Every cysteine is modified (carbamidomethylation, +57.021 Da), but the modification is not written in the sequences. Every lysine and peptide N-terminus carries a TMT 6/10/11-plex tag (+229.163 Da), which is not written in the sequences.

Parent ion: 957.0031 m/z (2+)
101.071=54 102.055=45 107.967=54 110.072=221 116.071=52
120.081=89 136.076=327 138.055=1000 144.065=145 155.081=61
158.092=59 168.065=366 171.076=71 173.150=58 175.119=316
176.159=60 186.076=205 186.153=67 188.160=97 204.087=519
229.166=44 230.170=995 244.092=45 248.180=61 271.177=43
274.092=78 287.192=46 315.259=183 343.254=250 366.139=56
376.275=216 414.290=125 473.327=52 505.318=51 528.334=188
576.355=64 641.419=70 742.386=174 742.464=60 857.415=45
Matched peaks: 175.119 -> y1 +R; 742.386 -> y5; 857.415 -> y6 +D; 343.254 -> b1 +L; 414.290 -> b2 +A; 528.334 -> b3 +N; 641.419 -> b4 +L; 742.464 -> b5 +T; 158.092 -> y1-NH3; 271.177 -> y2-NH3; 315.259 -> a1; 101.071 -> imm(Q); 102.055 -> imm(E); 136.076 -> imm(Y); 230.170 -> intact tag
Proposed sequence: LANLTQGEDQYYLR
Probability correct: 0.99
Other possibilities: none in contention
PTMs: only the fixed ones
Calculated mass: 1911.9893 Da
Bonds covered: 8 of 13
Species: Homo sapiens
Neutral mass: 1911.992 Da
Order not shown by the fragments: Q6-E8, Q10-L13

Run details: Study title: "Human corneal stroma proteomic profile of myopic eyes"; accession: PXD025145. The origin of the sample is Homo sapiens. Recorded for this sample: run type: fraction series; material: corneal stroma tissue (surgical lenticule); clinical group: myopia; tmt channels: low myopia (3 pools) and high myopia (3 pools); fraction: fraction 5. Enzyme: trypsin. Instrument and fragmentation method: Q Exactive, HCD.